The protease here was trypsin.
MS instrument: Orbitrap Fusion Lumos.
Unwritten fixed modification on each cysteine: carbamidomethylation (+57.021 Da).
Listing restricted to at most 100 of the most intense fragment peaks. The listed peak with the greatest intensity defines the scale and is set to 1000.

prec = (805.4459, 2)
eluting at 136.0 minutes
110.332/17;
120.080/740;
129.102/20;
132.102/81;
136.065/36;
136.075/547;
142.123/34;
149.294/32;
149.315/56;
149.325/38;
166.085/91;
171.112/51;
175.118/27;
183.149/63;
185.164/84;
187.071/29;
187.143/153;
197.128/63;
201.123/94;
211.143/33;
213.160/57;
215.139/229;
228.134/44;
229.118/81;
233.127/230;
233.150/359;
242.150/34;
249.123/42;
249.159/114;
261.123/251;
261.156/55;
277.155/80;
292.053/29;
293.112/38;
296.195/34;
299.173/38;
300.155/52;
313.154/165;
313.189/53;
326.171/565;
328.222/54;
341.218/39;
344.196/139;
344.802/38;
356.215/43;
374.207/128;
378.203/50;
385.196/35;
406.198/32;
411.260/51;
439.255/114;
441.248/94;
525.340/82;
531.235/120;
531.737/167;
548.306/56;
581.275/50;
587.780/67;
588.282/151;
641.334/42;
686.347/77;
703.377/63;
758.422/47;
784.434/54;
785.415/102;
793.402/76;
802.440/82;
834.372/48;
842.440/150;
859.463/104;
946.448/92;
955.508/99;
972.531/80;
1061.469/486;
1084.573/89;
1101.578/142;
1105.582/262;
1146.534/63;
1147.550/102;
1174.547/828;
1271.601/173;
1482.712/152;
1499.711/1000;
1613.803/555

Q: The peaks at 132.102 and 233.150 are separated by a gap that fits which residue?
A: The difference is 101.048, which corresponds to threonine (T), residue mass 101.048.

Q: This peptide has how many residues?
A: 14 residues long.

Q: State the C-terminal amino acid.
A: Leucine or isoleucine, symbol L/I.

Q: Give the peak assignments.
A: 132.102 (y1 +L), 233.150 (y2 +T), 215.139 (b2 +LT), 703.377 (b6), 802.440 (b7 +V), 859.463 (b8 +G), 1101.578 (b10 +LE), 328.222 (y3-H2O), 197.128 (b2-H2O), 344.196 (b3-H2O), 686.347 (b6-NH3), 784.434 (b7-H2O), 785.415 (b7-NH3), 842.440 (b8-NH3), 955.508 (b9-NH3), 1084.573 (b10-NH3), 187.143 (a2), 300.155 (int GLE), 378.203 (int YLT), 406.198 (int LEY), 441.248 (int LNNV), 120.080 (Imm-F), 136.075 (Imm-Y)

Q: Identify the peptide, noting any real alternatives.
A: LTFLNNVGLEYLTL, probability 0.99

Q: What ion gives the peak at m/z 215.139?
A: m/z 215.139 is due to b2, that is, the first 2 residues (LT), charge 1+.

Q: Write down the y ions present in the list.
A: y1 and y2.

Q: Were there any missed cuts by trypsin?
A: Count: 0.